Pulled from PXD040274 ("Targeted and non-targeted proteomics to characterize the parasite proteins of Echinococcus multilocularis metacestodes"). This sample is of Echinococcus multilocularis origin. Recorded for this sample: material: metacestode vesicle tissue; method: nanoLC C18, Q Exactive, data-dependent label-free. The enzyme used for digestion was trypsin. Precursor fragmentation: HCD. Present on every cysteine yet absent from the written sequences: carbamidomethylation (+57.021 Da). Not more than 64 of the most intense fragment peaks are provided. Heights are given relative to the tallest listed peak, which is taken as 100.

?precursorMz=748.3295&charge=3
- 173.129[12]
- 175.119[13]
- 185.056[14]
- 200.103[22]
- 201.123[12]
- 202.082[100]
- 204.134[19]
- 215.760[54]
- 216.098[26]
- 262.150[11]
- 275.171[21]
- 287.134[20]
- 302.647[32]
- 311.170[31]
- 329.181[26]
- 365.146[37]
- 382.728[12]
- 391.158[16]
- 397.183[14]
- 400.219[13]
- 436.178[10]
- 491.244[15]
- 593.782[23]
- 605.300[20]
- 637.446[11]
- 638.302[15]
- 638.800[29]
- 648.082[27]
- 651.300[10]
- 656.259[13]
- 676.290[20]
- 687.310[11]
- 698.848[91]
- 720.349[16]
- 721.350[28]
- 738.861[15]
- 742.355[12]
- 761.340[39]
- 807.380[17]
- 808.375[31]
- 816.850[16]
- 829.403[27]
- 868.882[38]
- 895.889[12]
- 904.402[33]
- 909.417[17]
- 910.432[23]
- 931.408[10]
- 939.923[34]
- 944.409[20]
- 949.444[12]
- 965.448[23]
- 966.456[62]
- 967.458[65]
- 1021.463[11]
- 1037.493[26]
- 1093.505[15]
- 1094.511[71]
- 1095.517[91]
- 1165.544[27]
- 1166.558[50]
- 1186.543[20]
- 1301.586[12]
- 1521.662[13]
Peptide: SNYAASQGYDGGKDSHSQQSR - 0.99
Modified residues: none
Mass error: +1.4 ppm
Explained intensity: 33%
Cleavages seen: 13 of 20
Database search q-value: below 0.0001
Protein match: E1b 55 kDa associated protein (EmuJ_000460500, A0A068Y516)
Protein positions: 1033-1053
Observed mass: 2241.967 Da
Residues whose order the peaks leave open: S1-N2, S6-Q7, G8-Y9, G11-K13, S17-Q19
Peak annotations: y1 at 175.119 | b2-NH3 at 185.056 | b2 at 202.082 | y2 at 262.150 | internal-ASQ at 287.134 | b3 at 365.146 | b4 at 436.178 | y11 2+ at 593.782 | y5 at 605.300 | y12 2+ at 651.300 | y6 at 742.355 | y14 2+ at 761.340 | y15-NH3 2+ at 816.850 | y7 at 829.403 | y16 2+ at 868.882 | y17-NH3 2+ at 895.889 | y17 2+ at 904.402 | y18-NH3 2+ at 931.408 | y18 2+ at 939.923 | y8 at 944.409 | y19 2+ at 1021.463 | y11 at 1186.543 | y12 at 1301.586 | y14 at 1521.662
Further peaks fit a co-eluting peptide: LSQAGAGTSGTASEAGK [z=2] - b2 at 201.123 | y2 at 204.134 | y3 at 275.171 | b3 at 329.181 | b4 at 400.219 | y5 at 491.244 | y8 at 720.349 | y9 at 807.380 | y11 at 965.448 | y13 at 1093.505